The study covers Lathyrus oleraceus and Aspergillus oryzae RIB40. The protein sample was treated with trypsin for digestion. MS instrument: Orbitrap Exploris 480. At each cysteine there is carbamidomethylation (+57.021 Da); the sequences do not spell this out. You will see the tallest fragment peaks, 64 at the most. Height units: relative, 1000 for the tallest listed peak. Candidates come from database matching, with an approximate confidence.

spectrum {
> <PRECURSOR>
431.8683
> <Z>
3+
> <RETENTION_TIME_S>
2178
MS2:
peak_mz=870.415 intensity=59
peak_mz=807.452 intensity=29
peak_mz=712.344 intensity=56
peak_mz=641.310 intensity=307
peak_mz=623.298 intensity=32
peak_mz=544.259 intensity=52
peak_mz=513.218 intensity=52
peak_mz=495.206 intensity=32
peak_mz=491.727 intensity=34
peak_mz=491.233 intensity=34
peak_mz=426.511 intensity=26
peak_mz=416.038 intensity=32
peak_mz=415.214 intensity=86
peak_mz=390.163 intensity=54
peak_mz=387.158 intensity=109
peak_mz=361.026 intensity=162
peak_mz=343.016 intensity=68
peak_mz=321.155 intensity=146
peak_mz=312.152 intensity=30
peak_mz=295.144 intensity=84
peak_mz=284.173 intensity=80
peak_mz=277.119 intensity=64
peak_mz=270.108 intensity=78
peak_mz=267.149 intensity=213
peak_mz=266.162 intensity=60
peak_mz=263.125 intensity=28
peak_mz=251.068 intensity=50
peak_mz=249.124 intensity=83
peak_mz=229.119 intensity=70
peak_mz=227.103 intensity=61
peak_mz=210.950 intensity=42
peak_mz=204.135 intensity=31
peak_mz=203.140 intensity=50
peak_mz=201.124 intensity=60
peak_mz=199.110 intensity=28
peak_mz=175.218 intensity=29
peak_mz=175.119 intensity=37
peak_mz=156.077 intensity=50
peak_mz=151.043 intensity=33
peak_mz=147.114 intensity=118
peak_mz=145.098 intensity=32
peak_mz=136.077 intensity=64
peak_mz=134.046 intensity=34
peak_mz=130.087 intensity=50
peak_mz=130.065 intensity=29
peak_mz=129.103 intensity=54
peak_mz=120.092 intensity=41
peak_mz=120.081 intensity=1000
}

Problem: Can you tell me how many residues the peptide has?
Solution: 11 amino acid residues.

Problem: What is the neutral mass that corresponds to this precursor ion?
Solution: Neutral mass = 3 × (m/z − 1.00728) = 1292.583 Da.

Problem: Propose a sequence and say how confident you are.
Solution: FFEGTAPEMHK [99%]

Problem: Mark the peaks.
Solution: 120.081: Imm-F, 129.103: y1-H2O, 130.087: y1-NH3, 147.114: y1, 199.110: internal PE-CO, 227.103: internal PE, 249.124: internal FE-CO, 266.162: y2-H2O, 267.149: a2, 277.119: internal FE, 284.173: y2, 295.144: b2, 312.152: y5-H2O^2, 321.155: y5^2, 415.214: y3, 491.233: y9-H2O^2, 491.727: y9-NH3^2, 495.206: internal PEMH, 544.259: y4, 623.298: y5-H2O, 641.310: y5, 712.344: y6, 870.415: y8